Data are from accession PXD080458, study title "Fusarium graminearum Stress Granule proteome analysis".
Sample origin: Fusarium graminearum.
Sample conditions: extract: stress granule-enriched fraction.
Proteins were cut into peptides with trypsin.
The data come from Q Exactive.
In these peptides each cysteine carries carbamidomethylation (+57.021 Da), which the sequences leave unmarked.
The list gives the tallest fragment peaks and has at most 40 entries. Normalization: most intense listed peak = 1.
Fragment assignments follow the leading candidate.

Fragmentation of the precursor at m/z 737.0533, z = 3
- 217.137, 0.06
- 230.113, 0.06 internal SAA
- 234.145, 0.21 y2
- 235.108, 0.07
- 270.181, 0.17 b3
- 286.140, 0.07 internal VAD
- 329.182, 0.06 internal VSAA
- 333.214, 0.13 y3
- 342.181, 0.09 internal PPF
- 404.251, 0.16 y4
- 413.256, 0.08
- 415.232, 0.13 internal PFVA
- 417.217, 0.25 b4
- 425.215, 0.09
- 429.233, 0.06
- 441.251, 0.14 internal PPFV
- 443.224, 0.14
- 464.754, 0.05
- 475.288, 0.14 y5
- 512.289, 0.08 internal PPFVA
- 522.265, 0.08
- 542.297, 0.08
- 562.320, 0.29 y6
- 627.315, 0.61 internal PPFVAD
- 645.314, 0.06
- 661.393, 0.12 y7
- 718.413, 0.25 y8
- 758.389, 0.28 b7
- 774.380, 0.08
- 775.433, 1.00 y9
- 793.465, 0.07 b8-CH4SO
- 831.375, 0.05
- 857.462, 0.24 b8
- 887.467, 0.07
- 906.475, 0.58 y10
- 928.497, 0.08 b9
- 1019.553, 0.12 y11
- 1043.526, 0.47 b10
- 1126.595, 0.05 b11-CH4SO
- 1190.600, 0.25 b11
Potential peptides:
#1 VLGM[Oxidation]PPFVADFLMGGVSAAVSK (0.99)
Molecular formula: C101H161N23O28S2
Theoretical neutral mass: 2208.1323 Da
Precursor error: +2.6 ppm
Matched intensity: 86%
Backbone bonds with an ion: 16 of 21
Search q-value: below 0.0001
Taxon: Gibberella zeae